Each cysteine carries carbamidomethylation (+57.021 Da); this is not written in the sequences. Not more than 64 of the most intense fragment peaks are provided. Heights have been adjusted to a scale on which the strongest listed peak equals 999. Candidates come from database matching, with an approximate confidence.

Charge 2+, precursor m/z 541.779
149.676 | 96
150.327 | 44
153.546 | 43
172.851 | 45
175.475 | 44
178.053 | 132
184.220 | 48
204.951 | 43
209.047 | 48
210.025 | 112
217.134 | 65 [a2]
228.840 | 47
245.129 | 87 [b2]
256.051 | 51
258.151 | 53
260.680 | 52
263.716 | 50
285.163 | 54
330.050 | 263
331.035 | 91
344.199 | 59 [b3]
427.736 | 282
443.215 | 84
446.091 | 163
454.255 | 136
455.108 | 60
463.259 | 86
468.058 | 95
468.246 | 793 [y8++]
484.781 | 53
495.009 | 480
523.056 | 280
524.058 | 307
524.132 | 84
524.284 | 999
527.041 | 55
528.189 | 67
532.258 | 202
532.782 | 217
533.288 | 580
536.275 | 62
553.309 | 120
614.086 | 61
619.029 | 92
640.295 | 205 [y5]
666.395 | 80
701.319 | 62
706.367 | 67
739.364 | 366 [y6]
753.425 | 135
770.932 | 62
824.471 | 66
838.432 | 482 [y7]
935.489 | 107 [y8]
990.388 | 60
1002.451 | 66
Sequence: FPVVNESYK
Estimated probability: 99%
PTMs: none | Formula: C51H75N11O15 | Calculated mass: 1081.5444 Da | Intensity explained: 25% | Neutral mass: 1081.543 Da | Order not shown by the fragments: N5-K9

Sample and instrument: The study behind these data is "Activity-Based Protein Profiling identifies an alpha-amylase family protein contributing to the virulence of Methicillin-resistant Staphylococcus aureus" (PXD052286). The specimen is from Staphylococcus aureus. Conditions of this sample: strain: USA300 JE2; material: cells; medium: tryptic soy agar with 100 mM MgCl2; time: 24 h growth; extract: streptavidin enrichment of probe-labelled proteins. The proteins were cleaved with trypsin. Fragmentation: CID; instrument: LTQ Orbitrap.